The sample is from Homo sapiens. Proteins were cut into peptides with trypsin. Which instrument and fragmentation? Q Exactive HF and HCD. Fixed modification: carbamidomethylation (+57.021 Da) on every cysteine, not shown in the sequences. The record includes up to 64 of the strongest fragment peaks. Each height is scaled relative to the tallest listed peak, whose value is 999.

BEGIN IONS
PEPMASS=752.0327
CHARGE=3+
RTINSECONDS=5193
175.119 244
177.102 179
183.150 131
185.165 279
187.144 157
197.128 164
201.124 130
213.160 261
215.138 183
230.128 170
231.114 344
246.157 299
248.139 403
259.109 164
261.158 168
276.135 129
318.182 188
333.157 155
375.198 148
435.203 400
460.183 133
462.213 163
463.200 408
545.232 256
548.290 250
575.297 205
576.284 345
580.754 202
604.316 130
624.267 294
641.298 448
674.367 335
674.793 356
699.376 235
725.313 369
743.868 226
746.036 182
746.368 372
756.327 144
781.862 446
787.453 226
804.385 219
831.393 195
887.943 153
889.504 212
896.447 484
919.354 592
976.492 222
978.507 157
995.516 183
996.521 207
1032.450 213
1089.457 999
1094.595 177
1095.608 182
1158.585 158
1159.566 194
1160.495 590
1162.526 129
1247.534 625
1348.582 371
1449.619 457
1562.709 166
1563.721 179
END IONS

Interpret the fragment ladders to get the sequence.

The precursor sits at m/z 752.0327 with charge 3+, so the neutral mass is 2253.076 Da.

The y series goes from the C-terminus, and its starting value is water plus a proton (19.018):
y1 175.119: +156.101 = R
y2 246.157: +71.038 = A
y3 375.198: +129.041 = E
y5 641.298: +266.100 = a gap that may be E + H (this step gives no order)
y6 756.327: +115.029 = D
y7 919.354: +163.027 = M(+31.99)
y8 1032.450: +113.096 = L/I
y9 1089.457: +57.007 = G
y10 1160.495: +71.038 = A
y11 1247.534: +87.039 = S
y12 1348.582: +101.048 = T
y13 1449.619: +101.037 = T
y14 1562.709: +113.090 = L/I
Mass difference, last y ion to MH+: 691.37 = an unresolved gap

b ions read from the N-terminal end; the starting point is a proton (1.007):
b2 276.135: +275.128 = a gap that may be F + Q, or K + M(+15.99) (this step gives no order)
b3 333.157: +57.022 = G
b? 1094.595: +761.438 = an unresolved gap

From b 333.157, y 1562.709 and the neutral mass: 359.22 = an unresolved gap

These steps get as far as <gap 275.128>G<gap 359.22>LTTSAGLM[+31.9898]D<gap 266.100>EAR, leaving the gaps open. I and L are not distinguished.

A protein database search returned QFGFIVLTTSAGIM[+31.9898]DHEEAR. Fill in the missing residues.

The gap of 275.128 is QF, calculated 275.127.
The gap of 359.22 is FIV, calculated 359.221.
The gap of 266.100 is HE, calculated 266.102.
The peptide's calculated mass is 2253.074 Da.

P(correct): 90%
Peak assignments: 175.119 -> y1, 185.165 -> internal IV-CO, 187.144 -> internal LT-CO, 197.128 -> internal LT-H2O, 213.160 -> internal IV, 215.138 -> internal LT, 246.157 -> y2, 248.139 -> a2, 259.109 -> b2-NH3, 261.158 -> internal FI, 276.135 -> b2, 318.182 -> internal GFI, 333.157 -> b3, 375.198 -> y3, 460.183 -> y7++, 462.213 -> b4-H2O, 463.200 -> b4-NH3, 545.232 -> y9++, 575.297 -> b5-H2O, 576.284 -> b5-NH3, 580.754 -> y10++, 624.267 -> y11++, 641.298 -> y5, 674.367 -> b6-H2O, 674.793 -> y12++, 725.313 -> y13++, 746.036 -> prec-H2O+++, 746.368 -> prec-NH3+++, 756.327 -> y6, 781.862 -> y14++, 787.453 -> b7-H2O, 831.393 -> y15++, 887.943 -> y16++, 919.354 -> y7, 1032.450 -> y8, 1089.457 -> y9, 1094.595 -> b10, 1095.608 -> b10 isotope, 1160.495 -> y10, 1247.534 -> y11, 1348.582 -> y12, 1449.619 -> y13, 1562.709 -> y14, 1563.721 -> y14 isotope